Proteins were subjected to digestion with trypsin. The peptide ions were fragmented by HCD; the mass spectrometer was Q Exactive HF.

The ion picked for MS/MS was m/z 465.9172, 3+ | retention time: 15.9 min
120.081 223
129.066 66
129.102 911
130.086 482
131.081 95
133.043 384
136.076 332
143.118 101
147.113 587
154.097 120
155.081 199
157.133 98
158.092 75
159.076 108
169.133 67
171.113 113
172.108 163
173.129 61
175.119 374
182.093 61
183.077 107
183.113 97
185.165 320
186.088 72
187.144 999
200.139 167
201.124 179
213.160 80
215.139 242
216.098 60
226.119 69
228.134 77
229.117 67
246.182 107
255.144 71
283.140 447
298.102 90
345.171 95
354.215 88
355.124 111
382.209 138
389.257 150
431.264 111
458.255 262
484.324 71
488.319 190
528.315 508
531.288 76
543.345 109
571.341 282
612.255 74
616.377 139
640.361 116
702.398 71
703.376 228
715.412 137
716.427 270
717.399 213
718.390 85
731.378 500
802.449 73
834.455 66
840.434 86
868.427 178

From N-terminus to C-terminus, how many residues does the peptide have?
Number of residues: 12.

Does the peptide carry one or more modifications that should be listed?
The answer is yes: carbamidomethylation on C6.

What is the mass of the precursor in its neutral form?
Take the m/z, subtract 1.00728, multiply what remains by 3, and you get 1394.730 Da.

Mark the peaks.
129.102 (y(1)-H2O) | 147.113 (y(1)) | 528.315 (y(5)) | 731.378 (b(6)) | 130.086 (y(1)-NH3) | 283.140 (internal PGQ) | 133.043 (Imm-C(cam)) | 571.341 (b(5)) | 458.255 (b(4)) | 703.376 (a(6)) | 868.427 (b(7)) | 382.209 (internal PGQV) | 431.264 (y(4)) | 543.345 (a(5)) | 246.182 (y(2)) | 345.171 (b(3)) | 840.434 (a(7))

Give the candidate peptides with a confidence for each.
RGMILC[+57.0215]HPGQVK
ID confidence: 99%